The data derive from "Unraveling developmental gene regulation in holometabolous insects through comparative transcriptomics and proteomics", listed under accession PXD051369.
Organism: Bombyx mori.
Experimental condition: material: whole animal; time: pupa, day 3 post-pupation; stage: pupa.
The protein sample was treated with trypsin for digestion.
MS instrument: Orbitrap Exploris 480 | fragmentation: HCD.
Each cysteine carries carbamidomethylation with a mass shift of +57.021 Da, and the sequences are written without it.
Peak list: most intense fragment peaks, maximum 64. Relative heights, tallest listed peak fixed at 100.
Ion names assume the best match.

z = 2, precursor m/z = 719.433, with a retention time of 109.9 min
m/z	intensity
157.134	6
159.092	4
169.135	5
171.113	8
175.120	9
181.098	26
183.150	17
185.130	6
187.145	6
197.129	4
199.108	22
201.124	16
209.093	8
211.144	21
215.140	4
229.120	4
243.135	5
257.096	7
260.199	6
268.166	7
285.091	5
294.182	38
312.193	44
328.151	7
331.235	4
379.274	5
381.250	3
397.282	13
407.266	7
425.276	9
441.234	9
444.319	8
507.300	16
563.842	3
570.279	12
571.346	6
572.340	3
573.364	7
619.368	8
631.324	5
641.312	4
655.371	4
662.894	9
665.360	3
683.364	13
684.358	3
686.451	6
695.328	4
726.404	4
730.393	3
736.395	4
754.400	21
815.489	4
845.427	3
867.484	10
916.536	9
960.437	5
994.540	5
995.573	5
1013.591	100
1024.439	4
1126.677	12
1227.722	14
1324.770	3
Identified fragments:
y_2 +IK	260.199
y_3 +A	331.235
y_4 +L	444.319
y_5 +E	573.364
y_6 +I	686.451
y_7 +E	815.489
y_8 +T	916.536
y_9 +P	1013.591
y_9 2+	507.300
y_10 +L	1126.677
y_10 2+	563.842
y_11 +T	1227.722
y_12 +P	1324.770
y_12 2+	662.894
b_2 +LP	211.144
b_3 +T	312.193
b_4 +L	425.276
b_9	994.540
y_9-H2O	995.573
b_3-H2O	294.182
b_4-H2O	407.266
a_2	183.150
a_4	397.282
internal-LA-CO	157.134
internal-PT-CO	171.113
internal-PT-H2O	181.098
internal-LA	185.130
internal-TL-CO	187.145
internal-TL-H2O	197.129
internal-PT	199.108
internal-TL	215.140
internal-EI	243.135
internal-PTE	328.151
internal-LPTE	441.234
internal-PTEIE	570.279
internal-PTEIEL	683.364
Top hit: LPTLPTEIELAIK 99%
Theoretical neutral mass: 1436.8490 Da; Bonds covered: 11 of 12; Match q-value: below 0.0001; From protein: Ran-GTPase activating protein 1 C-terminal domain-containing protein (A0A8R1WH66); Residues: 550-562; Residues the ladder does not order: I12-K13